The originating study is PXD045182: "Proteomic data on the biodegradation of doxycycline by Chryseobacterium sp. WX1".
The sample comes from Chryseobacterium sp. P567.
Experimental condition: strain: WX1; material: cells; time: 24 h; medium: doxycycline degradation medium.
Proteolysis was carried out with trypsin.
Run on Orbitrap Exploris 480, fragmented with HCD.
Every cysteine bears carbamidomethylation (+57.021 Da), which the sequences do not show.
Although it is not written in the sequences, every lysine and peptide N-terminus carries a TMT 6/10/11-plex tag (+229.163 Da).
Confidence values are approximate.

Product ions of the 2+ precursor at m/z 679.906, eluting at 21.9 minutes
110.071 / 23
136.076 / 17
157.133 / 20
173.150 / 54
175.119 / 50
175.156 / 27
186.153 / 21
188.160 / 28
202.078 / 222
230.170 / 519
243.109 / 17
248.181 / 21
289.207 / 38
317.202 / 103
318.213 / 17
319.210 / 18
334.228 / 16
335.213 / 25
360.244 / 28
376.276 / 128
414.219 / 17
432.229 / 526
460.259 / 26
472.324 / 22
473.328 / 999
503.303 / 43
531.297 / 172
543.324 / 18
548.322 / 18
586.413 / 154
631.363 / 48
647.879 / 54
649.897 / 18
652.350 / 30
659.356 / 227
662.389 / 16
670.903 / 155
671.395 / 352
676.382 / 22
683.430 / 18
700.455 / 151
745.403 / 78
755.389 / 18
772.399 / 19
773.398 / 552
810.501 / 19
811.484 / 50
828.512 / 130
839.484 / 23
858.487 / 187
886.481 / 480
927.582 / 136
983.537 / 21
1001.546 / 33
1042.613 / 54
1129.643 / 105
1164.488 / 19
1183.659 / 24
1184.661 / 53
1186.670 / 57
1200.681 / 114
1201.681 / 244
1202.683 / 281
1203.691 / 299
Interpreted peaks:
473.328  y2
773.398  b5
432.229  b2
230.170  intact tag
886.481  b6
671.395  prec-17^2
659.356  b4
858.487  a6
531.297  b3
670.903  prec-18^2
586.413  y3
700.455  y4
927.582  y6
828.512  y5
376.276  y1
317.202  b1
745.403  a5
1042.613  y7
811.484  y5-17
631.363  a4
503.303  a3
289.207  a1
983.537  b7
755.389  b5-18
683.430  y4-17
414.219  b2-18
243.109  int QN
Peptide candidates:
  SDVQNLPK | 99%
Modified residues: only the fixed ones
Share of listed intensity explained: 72%
Bond coverage: 7 of 7
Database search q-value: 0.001